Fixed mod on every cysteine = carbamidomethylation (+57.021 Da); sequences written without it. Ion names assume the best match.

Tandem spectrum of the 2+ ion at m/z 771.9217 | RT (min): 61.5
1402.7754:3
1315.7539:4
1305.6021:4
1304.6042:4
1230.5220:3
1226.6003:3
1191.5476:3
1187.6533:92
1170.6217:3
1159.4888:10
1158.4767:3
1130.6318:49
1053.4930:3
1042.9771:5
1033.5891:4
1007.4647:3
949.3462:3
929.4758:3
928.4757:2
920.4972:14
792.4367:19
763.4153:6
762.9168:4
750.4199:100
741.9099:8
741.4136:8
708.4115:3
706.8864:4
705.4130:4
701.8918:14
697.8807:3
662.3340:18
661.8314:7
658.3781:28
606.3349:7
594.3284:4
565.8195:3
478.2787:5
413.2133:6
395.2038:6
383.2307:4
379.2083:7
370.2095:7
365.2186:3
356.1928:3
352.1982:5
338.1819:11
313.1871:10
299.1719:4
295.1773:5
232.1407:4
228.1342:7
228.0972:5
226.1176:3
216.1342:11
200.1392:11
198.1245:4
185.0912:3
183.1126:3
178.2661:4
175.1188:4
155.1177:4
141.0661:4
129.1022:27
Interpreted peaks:
m/z 175.1188: y1 +R
m/z 232.1407: y2 +G
m/z 379.2083: y3 +F
m/z 478.2787: y4 +V
m/z 606.3349: y5 +Q
m/z 792.4367: y7 +SV
m/z 920.4972: y8 +Q
m/z 1033.5891: y9 +L
m/z 1130.6318: y10 +P
m/z 565.8195: y10(2+)
m/z 1187.6533: y11 +G
m/z 594.3284: y11(2+)
m/z 1315.7539: y12 +K
m/z 658.3781: y12(2+)
m/z 1402.7754: y13 +S
m/z 701.8918: y13(2+)
m/z 141.0661: b1 +(carb)-P
m/z 228.0972: b2 +S
m/z 356.1928: b3 +K
m/z 413.2133: b4 +G
m/z 1170.6217: y11-NH3
m/z 338.1819: b3-H2O
m/z 395.2038: b4-H2O
m/z 762.9168: precursor-H2O(2+)
m/z 763.4153: precursor-NH3(2+)
m/z 198.1245: int SK-H2O
m/z 200.1392: int VQ-CO
m/z 216.1342: int SK
m/z 228.1342: int VQ
m/z 370.2095: int SKGP
Rank 1: (carb)-PSKGPLQSVQVFGR
Posterior probability: 0.85
Chemical formula: C68H111N21O20
Calculated mass: 1541.8314 Da
Precursor error: -1.7 ppm
Protein match: Small ribosomal subunit protein uS9 (Rps16, P14131)
Position in protein: 2-15
Protein's organism: Mus musculus
Order not shown by the fragments: S8-V9

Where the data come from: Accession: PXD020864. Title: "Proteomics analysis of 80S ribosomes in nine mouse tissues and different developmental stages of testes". The sample comes from Mus musculus. Sample details: material: kidney; time: adult; extract: 80S ribosome (monosome) proteins. Digestion: trypsin. Recorded with HCD fragmentation (instrument: Orbitrap Fusion Lumos).